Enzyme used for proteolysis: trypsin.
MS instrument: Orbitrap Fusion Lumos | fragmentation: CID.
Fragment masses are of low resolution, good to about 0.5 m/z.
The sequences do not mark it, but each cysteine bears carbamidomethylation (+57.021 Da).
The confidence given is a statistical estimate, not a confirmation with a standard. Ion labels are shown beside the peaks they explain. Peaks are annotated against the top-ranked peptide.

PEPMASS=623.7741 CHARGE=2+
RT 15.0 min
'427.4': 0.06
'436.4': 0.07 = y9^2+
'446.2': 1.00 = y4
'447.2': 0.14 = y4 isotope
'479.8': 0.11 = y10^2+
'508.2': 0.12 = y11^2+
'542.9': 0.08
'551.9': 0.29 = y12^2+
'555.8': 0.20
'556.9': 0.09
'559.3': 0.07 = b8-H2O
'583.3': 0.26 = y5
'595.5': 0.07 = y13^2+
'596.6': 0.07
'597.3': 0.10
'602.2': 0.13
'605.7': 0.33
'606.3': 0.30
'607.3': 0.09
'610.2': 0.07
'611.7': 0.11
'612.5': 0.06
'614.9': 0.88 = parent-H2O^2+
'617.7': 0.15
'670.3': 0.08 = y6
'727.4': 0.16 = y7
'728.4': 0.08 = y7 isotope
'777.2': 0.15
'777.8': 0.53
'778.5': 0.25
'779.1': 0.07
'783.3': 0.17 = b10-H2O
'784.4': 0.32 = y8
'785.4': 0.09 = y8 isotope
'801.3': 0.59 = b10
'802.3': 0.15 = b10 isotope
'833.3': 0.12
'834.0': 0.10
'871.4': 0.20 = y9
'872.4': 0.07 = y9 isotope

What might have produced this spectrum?
1. GSSGSSGGSHPSSR	confident